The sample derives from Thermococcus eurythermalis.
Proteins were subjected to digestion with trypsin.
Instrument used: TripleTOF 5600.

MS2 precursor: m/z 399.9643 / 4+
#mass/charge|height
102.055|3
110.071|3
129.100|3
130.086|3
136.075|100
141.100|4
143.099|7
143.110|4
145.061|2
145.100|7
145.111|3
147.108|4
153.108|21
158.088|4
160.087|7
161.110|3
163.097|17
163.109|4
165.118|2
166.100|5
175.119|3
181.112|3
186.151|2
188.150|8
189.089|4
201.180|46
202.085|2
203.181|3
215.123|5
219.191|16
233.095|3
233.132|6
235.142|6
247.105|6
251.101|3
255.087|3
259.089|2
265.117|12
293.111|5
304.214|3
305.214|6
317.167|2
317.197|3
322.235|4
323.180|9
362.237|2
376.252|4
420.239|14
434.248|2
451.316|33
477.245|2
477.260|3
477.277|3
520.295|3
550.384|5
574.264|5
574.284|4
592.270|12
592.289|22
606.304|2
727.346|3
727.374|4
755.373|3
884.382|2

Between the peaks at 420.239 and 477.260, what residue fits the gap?
Peak-to-peak difference 57.021; matches glycine (G), residue mass 57.021.

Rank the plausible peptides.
{"[iTRAQ8plex]-DGDYEYVK[iTRAQ8plex]": "99%"}

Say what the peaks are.
m/z 102.055: immonium E
m/z 136.075: immonium Y
m/z 305.214: intact tag
m/z 420.239: b1
m/z 451.316: y1
m/z 477.260: b2
m/z 550.384: y2
m/z 574.284: b3-H2O
m/z 592.289: b3
m/z 884.382: b5

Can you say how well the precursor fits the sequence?
The theoretical m/z is 399.9646, which gives an error of -0.7 ppm.

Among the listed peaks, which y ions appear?
y1 and y2.